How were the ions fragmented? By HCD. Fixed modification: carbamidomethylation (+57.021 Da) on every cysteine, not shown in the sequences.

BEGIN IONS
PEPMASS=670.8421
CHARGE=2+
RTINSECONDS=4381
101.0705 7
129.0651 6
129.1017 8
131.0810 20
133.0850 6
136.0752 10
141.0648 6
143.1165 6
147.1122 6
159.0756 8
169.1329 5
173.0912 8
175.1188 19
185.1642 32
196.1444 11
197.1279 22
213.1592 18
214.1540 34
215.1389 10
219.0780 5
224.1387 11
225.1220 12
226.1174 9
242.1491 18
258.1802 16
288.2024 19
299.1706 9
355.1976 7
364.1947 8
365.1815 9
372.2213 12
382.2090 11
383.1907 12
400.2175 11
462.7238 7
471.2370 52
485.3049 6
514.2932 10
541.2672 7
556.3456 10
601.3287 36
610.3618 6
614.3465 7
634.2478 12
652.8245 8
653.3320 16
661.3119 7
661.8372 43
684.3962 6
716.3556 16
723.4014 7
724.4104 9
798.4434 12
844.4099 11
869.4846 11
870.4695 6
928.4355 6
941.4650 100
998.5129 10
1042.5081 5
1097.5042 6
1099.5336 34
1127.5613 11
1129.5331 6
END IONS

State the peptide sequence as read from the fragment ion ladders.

Taking the precursor at m/z 670.8421 with its charge of 2+, we get a neutral mass of 1339.670 Da.

y ladder as read from the C-terminus, with water plus a proton (19.018) as the base:
y1 175.1188: +156.1010 = R
y2 288.2024: +113.0836 = L/I
y4 514.2932: +226.0908 = a gap that could be E + P
y5 601.3287: +87.0355 = S
y6 716.3556: +115.0269 = D
y7 844.4099: +128.0543 = Q
y8 941.4650: +97.0551 = P
y9 1042.5081: +101.0431 = T
y10 1099.5336: +57.0255 = G
How far from the last y ion to MH+? 241.14 = a gap that could be L/I + Q

Starting from a proton (1.007), the b series reads from the N-terminus:
b2 242.1491: +241.1418 = a gap that could be L/I + Q
b3 299.1706: +57.0215 = G
b4 400.2175: +101.0469 = T

These steps get as far as [gap 241.1418]GTPQDS[gap 226.0908]LR, leaving the gaps open. Leu and Ile weigh the same, so both are written L.

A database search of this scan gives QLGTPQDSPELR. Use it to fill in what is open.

QL accounts for the 241.1418 gap (calc. 241.143).
PE accounts for the 226.0908 gap (calc. 226.095).
Its calculated mass is 1339.673 Da, and the precursor gives 1339.670.

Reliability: almost certain
Ion assignments: 101.07 (a1+) | 131.08 (GT-CO internal) | 141.06 (GT-H2O internal) | 159.08 (GT internal) | 175.12 (y1+) | 214.15 (a2+) | 224.14 (b2-H2O+) | 225.12 (b2-NH3+) | 226.12 (PQ internal) | 242.15 (b2+) | 288.20 (y2+) | 299.17 (b3+) | 372.22 (a4+) | 382.21 (b4-H2O+) | 383.19 (b4-NH3+) | 400.22 (b4+) | 462.72 (y8-NH3++) | 471.24 (y8++) | 514.29 (y4+) | 541.27 (y10-H2O++) | 601.33 (y5+) | 661.84 (p-H2O++) | 716.36 (y6+) | 844.41 (y7+) | 941.47 (y8+) | 1042.51 (y9+) | 1099.53 (y10+)